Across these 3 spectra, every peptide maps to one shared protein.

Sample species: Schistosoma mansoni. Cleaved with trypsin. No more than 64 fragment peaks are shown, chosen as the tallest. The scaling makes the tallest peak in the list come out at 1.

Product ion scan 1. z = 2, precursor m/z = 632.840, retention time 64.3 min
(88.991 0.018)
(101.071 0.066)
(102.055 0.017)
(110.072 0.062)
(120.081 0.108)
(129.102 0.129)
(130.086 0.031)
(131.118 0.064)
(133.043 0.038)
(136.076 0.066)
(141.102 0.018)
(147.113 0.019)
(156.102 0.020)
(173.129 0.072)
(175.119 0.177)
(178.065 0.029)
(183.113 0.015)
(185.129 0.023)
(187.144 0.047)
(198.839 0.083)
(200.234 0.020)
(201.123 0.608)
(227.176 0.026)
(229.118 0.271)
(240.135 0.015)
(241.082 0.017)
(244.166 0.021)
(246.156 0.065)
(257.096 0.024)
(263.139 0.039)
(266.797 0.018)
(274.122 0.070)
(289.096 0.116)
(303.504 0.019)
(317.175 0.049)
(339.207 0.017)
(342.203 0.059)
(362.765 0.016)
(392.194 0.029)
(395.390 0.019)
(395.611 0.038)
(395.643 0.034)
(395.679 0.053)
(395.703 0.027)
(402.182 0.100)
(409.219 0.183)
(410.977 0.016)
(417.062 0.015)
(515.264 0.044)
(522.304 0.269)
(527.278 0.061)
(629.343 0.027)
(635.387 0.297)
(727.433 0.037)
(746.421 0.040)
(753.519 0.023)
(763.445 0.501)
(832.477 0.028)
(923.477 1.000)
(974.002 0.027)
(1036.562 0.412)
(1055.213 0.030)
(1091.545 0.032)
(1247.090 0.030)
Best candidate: DIIC[+57.0215]QIIYAR [high, 99%]
Assignments: 101.071 [imm. Q]; 133.043 [imm. C(cam)]; 136.076 [imm. Y]; 175.119 [y1]; 201.123 [a2]; 227.176 [int. II]; 229.118 [b2]; 246.156 [y2]; 274.122 [int. IC[+57.0215]]; 289.096 [int. C[+57.0215]Q]; 342.203 [b3]; 392.194 [y3-17]; 402.182 [int. IC[+57.0215]Q]; 409.219 [y3]; 515.264 [int. IIC[+57.0215]Q]; 522.304 [y4]; 635.387 [y5]; 746.421 [y6-17]; 763.445 [y6]; 923.477 [y7]; 1036.562 [y8]

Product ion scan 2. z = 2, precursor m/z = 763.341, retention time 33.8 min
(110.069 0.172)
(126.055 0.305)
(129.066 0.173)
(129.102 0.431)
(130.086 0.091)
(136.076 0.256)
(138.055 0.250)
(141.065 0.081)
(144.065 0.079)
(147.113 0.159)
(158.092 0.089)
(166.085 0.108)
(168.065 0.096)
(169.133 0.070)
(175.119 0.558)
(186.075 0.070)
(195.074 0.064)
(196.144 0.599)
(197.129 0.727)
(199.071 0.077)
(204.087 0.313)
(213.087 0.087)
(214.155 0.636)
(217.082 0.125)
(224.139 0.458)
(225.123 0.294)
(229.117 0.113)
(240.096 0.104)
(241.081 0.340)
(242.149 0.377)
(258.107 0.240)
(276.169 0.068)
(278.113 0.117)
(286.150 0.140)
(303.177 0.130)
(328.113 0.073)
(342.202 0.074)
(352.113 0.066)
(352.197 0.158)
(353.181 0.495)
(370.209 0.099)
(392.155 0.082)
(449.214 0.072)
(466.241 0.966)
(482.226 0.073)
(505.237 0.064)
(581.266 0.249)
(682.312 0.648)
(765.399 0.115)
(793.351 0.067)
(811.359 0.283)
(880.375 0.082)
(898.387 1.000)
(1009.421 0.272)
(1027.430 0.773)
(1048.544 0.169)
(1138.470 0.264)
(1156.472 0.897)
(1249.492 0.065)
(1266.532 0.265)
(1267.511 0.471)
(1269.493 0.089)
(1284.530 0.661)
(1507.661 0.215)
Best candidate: QLQEESETDYQR [high, 99%]
Assignments: 136.076 [imm. Y]; 158.092 [y1-17]; 175.119 [y1]; 199.071 [int. ES-18]; 214.155 [a2]; 217.082 [int. ES]; 224.139 [b2-18]; 225.123 [b2-17]; 240.096 [int. QE-18]; 242.149 [b2]; 258.107 [int. QE]; 286.150 [y2-17]; 303.177 [y2]; 352.197 [b3-18]; 353.181 [b3-17]; 370.209 [b3]; 449.214 [y3-17]; 466.241 [y3]; 482.226 [b4-17]; 581.266 [y4]; 682.312 [y5]; 793.351 [y6-18]; 811.359 [y6]; 880.375 [y7-18]; 898.387 [y7]; 1009.421 [y8-18]; 1027.430 [y8]; 1138.470 [y9-18]; 1156.472 [y9]; 1267.511 [y10-17]; 1284.530 [y10]

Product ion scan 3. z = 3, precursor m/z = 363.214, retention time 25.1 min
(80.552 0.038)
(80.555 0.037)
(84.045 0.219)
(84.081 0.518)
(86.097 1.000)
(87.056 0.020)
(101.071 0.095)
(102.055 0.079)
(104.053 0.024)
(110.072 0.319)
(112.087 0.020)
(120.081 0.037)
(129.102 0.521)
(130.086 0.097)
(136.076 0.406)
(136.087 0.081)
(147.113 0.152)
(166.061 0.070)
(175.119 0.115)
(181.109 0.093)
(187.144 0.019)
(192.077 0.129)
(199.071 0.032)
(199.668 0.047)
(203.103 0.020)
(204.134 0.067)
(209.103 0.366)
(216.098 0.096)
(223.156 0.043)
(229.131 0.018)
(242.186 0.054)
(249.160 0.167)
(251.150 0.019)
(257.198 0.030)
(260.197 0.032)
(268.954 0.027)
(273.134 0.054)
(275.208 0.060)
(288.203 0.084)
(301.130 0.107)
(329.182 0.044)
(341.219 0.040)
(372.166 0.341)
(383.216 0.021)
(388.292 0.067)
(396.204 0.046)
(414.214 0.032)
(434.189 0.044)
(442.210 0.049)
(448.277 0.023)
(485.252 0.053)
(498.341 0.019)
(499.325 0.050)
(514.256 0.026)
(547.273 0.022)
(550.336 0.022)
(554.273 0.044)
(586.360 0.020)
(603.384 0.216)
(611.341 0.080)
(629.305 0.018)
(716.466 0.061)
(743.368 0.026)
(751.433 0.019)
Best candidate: AHYLSQLKK [high, 99%]
Assignments: 84.045 [imm. Q-17]; 84.081 [imm. K-17]; 86.097 [imm. L/I]; 101.071 [imm. Q]; 110.072 [imm. H]; 129.102 [y1-18]; 130.086 [y1-17]; 136.076 [imm. Y]; 147.113 [y1]; 181.109 [a2]; 209.103 [b2]; 216.098 [int. SQ]; 242.186 [int. LK]; 257.198 [y2-18]; 273.134 [int. HY-28]; 275.208 [y2]; 301.130 [int. HY]; 329.182 [int. LSQ]; 372.166 [b3]; 388.292 [y3]; 414.214 [int. HYL]; 485.252 [b4]; 498.341 [y4-18]; 499.325 [y4-17]; 554.273 [b5-18]; 586.360 [y5-17]; 603.384 [y5]; 716.466 [y6]

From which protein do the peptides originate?
Large ribosomal subunit protein uL18 (A0A5K4FC15).

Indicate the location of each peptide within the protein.
DIICQIIYAR (59-68), QLQEESETDYQR (210-221), AHYLSQLKK (285-293).

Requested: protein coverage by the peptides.
10% coverage, from 31 of 299 residues.